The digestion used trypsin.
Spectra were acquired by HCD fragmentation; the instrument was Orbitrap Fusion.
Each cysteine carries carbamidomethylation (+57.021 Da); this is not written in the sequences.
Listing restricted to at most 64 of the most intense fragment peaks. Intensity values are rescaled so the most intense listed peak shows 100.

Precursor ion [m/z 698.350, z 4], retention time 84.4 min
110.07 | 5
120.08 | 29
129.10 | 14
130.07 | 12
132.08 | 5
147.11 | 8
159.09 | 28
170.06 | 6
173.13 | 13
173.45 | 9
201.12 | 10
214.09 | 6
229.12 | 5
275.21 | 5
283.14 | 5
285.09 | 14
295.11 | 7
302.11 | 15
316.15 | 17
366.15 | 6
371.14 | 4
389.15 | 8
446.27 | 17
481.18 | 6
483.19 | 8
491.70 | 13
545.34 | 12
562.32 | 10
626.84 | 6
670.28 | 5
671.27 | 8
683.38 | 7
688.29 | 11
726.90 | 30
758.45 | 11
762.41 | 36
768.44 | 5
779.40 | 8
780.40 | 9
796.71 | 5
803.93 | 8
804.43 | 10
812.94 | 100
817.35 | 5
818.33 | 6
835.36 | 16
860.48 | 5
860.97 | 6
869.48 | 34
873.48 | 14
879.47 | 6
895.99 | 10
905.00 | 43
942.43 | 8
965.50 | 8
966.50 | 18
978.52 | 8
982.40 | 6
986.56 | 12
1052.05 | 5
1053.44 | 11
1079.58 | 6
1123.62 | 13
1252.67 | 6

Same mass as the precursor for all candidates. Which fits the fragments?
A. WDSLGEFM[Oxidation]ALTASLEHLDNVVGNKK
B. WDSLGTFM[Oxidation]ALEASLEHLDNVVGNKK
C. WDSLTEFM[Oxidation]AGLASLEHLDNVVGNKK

Answer: A
Matched b and y ions per candidate: 25 for A, 16 for B and 16 for C.

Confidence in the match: secure, 99%
Fragment ions:
y15^2+: 812.94
y17^2+: 905.00
y14^2+: 762.41
y16^2+: 869.48
y13^2+: 726.90
Imm-F: 120.08
Imm-W: 159.09
internal-DSL: 316.15
y4: 446.27
b7: 835.36
b2: 302.11
y1-H2O: 129.10
y8: 873.48
internal-SL-CO: 173.13
y10: 1123.62
y9: 986.56
y5: 545.34
b9: 1053.44
b6: 688.29
y7: 758.45
y15-NH3^2+: 804.43
y10^2+: 562.32
y17-H2O^2+: 895.99
internal-SL: 201.12
b3: 389.15
y15-H2O^2+: 803.93
y1: 147.11
y18^2+: 978.52
internal-FM[Oxidation]: 295.11
y12^2+: 683.38
b8: 982.40
internal-GEFM[Oxidation]: 481.18
y11^2+: 626.84
internal-FM[Oxidation]A: 366.15
y11: 1252.67
b7-H2O: 817.35
y2: 275.21
b6-H2O: 670.28
internal-LD: 229.12
y19^2+: 1052.05
Imm-H: 110.07
y16-H2O^2+: 860.48
b3-H2O: 371.14